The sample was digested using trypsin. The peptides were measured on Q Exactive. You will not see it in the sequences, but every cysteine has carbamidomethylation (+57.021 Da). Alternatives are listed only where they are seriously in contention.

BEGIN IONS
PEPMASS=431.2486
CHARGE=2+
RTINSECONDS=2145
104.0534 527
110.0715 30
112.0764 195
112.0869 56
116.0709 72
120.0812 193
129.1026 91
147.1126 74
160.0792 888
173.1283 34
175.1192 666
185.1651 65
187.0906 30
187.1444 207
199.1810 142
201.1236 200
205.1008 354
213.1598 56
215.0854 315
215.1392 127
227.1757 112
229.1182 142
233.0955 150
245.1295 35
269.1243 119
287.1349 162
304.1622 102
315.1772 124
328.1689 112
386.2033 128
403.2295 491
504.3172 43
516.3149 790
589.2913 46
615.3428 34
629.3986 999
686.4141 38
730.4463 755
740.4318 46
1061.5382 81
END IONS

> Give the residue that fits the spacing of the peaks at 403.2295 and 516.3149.
Between the peaks lies a gap of 113.0854, matching leucine or isoleucine (L/I), for which the residue mass is 113.0841.

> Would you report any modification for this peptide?
Modifications to report: none.

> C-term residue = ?
The residue is arginine (R).

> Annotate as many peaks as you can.
175.1192 -> y1 | 304.1622 -> y2 | 403.2295 -> y3 | 516.3149 -> y4 | 629.3986 -> y5 | 730.4463 -> y6 | 233.0955 -> b2 | 287.1349 -> y2-NH3 | 386.2033 -> y3-NH3 | 215.0854 -> b2-H2O | 328.1689 -> b3-H2O | 205.1008 -> a2 | 185.1651 -> int IV-CO | 187.1444 -> int TL-CO | 199.1810 -> int LI-CO | 201.1236 -> int VE-CO | 213.1598 -> int IV | 215.1392 -> int TL | 227.1757 -> int LI | 229.1182 -> int VE | 104.0534 -> M immonium | 112.0869 -> R-NH3 immonium

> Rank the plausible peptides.
MTLIVER
Certainty: 0.99
Alternative assignments: nothing close

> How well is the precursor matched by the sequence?
That is an error of +4.3 ppm, since the calculated m/z is 431.2468.

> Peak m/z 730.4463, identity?
The ion at m/z 730.4463 is y6, corresponding to the last 6 residues (TLIVER), charge 1+.

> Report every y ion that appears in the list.
y1, y2, y3, y4, y5 and y6.